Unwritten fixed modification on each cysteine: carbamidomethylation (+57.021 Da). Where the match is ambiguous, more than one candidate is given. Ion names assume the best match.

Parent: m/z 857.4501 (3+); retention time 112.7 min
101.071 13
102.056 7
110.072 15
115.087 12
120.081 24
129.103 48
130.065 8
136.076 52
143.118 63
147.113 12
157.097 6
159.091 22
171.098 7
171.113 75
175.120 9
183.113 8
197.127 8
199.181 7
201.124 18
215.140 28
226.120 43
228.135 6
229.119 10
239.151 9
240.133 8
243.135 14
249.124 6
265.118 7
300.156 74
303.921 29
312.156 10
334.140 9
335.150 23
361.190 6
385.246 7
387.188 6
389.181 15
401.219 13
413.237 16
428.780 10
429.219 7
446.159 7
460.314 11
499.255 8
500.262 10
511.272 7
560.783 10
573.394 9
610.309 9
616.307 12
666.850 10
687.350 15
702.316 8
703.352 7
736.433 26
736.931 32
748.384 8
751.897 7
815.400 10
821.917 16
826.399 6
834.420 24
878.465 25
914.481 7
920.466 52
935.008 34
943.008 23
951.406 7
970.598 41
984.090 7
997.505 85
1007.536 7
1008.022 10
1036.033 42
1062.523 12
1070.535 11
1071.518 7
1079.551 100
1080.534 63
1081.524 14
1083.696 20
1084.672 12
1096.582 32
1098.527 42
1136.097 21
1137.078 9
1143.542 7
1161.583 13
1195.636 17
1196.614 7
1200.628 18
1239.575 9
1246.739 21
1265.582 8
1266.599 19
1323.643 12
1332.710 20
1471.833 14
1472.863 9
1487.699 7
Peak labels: 175.120: y1, 997.505: y9, 499.255: y9²⁺, 1096.582: y10, 1195.636: y11, 1332.710: y12, 666.850: y12²⁺, 751.897: y14²⁺, 914.481: y17²⁺, 943.008: y18²⁺, 1007.536: y19²⁺, 1036.033: y20²⁺, 1079.551: y21²⁺, 1136.097: y22²⁺, 1200.628: y23²⁺, 171.113: b2, 300.156: b3, 413.237: b4, 500.262: b5, 1070.535: y21-H2O²⁺, 143.118: a2, 385.246: a4, 387.188: int(EISG), 102.056: immonium E, 110.072: immonium H, 120.081: immonium F
What it could be: {"AVEISGEGDPLGIHVVPFFSSLSGR": "confident, 99%"}
Elemental formula: C116H180N30O36
Error: +4.2 ppm
Share of listed intensity explained: 38%
Protein match: Partitioning defective 3 homolog B (Pard3b, Q9CSB4)
Location: 203-227
Observed mass: 2569.328 Da
Order not shown by the fragments: A1-V2, D9-L11, G12-I13, P17-G24

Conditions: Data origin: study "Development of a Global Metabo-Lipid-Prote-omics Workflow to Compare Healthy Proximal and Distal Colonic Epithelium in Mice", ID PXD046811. Species: Mus musculus. Sample details: genotype: wild type; health: healthy. Protein cleavage by trypsin. Fragmentation by HCD; spectra measured on Q Exactive HF-X.